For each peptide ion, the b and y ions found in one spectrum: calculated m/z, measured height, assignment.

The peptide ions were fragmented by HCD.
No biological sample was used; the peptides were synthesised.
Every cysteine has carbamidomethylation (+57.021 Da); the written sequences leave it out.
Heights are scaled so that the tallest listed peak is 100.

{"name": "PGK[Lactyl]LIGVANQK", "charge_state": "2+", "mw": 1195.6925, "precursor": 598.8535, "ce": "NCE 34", "mz_array": [147.113,155.081,275.171,355.198,389.214,460.251,468.282,559.320,581.366,616.341,638.387,729.425,737.456,808.493,842.509,1042.625,1099.647], "intensity_array": [37,13,9,100,20,26,49,6,9,58,11,44,9,5,28,6,23], "assignment": ["y1","b2","y2","b3","y3","y4","b4","y5","b5","y6","b6","y7","b7","b8","y8","y9","y10"]}

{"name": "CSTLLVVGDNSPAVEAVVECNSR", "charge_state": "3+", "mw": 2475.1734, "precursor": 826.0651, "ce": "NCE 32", "mz_array": [175.119,248.070,262.151,349.118,376.194,382.671,462.202,532.245,536.225,575.286,617.298,665.267,665.825,674.354,764.336,773.423,852.386,863.404,934.441,951.455,1007.997,1059.514,1063.484,1146.546,1162.552,1233.589,1243.599,1314.636,1330.642,1417.674,1613.784], "intensity_array": [71,6,11,25,35,2,9,26,46,36,5,59,18,28,100,13,7,79,55,8,11,4,52,14,12,3,4,5,57,1,1], "assignment": ["y1","b2","y2","b3","y3","y6(2+)","b4","y9(2+)","y4","b5","y11(2+)","y5","y12(2+)","b6","y6","b7","y16(2+)","y7","y8","y18(2+)","y19(2+)","b10","y9","b11","y10","y11","b12","b13","y12","y13","b16"]}

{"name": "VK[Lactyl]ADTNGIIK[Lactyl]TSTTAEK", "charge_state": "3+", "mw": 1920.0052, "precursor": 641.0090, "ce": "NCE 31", "mz_array": [147.113,276.155,294.155,300.192,347.193,351.177,371.229,448.240,469.245,486.256,525.787,549.288,587.304,636.320,643.354,737.368,758.368,871.452,937.484,1050.568,1163.652], "intensity_array": [35,11,7,28,13,4,3,9,5,2,18,16,20,31,10,70,50,12,57,100,5], "assignment": ["y1","y2","b5(2+)","b2","y3","b6(2+)","b3","y4","y8(2+)","b4","y9(2+)","y5","b5","y6","b11(2+)","y7","b7","b8","y8","y9","y10"]}

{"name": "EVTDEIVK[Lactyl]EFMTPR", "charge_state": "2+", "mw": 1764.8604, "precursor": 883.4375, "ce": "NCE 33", "mz_array": [175.119,229.118,272.172,330.166,373.219,445.193,490.747,504.260,558.277,574.235,651.328,687.320,769.382,780.371,786.388,980.487,986.504,1079.555,1115.547,1192.639,1321.682,1393.656,1436.709,1494.703,1537.757], "intensity_array": [16,18,36,10,28,11,1,15,7,15,35,8,1,46,5,85,1,100,2,43,18,2,19,2,24], "assignment": ["y1","b2","y2","b3","y3","b4","y7(2+)","y4","b9(2+)","b5","y5","b6","y12(2+)","y6","b7","y7","b8","y8","b9","y9","y10","b11","y11","b12","y12"]}

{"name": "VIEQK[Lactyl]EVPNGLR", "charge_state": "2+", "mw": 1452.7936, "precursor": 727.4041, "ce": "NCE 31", "mz_array": [175.119,213.160,288.203,328.198,342.202,345.224,400.213,470.261,492.777,556.320,556.807,621.328,655.389,670.377,784.431,799.420,898.488,984.547,995.541,1112.606,1241.648], "intensity_array": [44,24,4,4,6,4,5,5,2,100,2,4,28,10,32,3,2,27,4,7,27], "assignment": ["y1","b2","y2","y6(2+)","b3","y3","b6(2+)","b4","y8(2+)","y5","y9(2+)","y10(2+)","y6","b5","y7","b6","b7","y8","b8","y9","y10"]}

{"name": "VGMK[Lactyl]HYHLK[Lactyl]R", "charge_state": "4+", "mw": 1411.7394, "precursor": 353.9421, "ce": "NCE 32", "mz_array": [157.097,175.119,244.663,288.138,309.172,313.193,375.235,375.877,394.724,413.550,419.557,438.564,463.254,488.319,519.763,563.312,625.378,628.832,788.376,788.441,925.500], "intensity_array": [6,22,3,1,1,9,14,16,17,1,21,96,53,26,1,100,19,6,1,19,2], "assignment": ["b2","y1","y3(2+)","b3","y6(3+)","y4(2+)","y2","y7(3+)","y5(2+)","b9(3+)","y8(3+)","y9(3+)","y6(2+)","y3","b8(2+)","y7(2+)","y4","y8(2+)","b6","y5","y6"]}

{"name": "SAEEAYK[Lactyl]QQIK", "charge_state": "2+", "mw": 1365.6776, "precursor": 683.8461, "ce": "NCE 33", "mz_array": [147.113,159.076,260.197,288.119,358.719,388.255,417.162,440.250,488.199,516.314,640.330,716.430,851.378,879.493,950.531,1079.573,1107.495,1208.616], "intensity_array": [37,82,15,48,2,23,18,8,10,37,2,81,2,100,93,53,3,22], "assignment": ["y1","b2","y2","b3","y5(2+)","y3","b4","y6(2+)","b5","y4","y10(2+)","y5","b7","y6","y7","y8","b9","y9"]}

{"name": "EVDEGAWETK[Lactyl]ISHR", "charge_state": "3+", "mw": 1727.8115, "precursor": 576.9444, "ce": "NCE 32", "mz_array": [156.593,175.119,229.118,312.178,344.145,356.709,399.210,407.233,471.754,473.188,512.294,564.793,600.312,628.823,693.344,712.410,750.857,800.392,813.458,942.500,1128.580,1199.617,1256.638], "intensity_array": [1,50,29,26,5,9,100,24,14,3,59,44,27,92,24,30,45,3,85,83,31,1,11], "assignment": ["y2(2+)","y1","b2","y2","b3","y5(2+)","y3","y6(2+)","y7(2+)","b4","y4","y8(2+)","y9(2+)","y10(2+)","y11(2+)","y5","y12(2+)","y13(2+)","y6","y7","y8","y9","y10"]}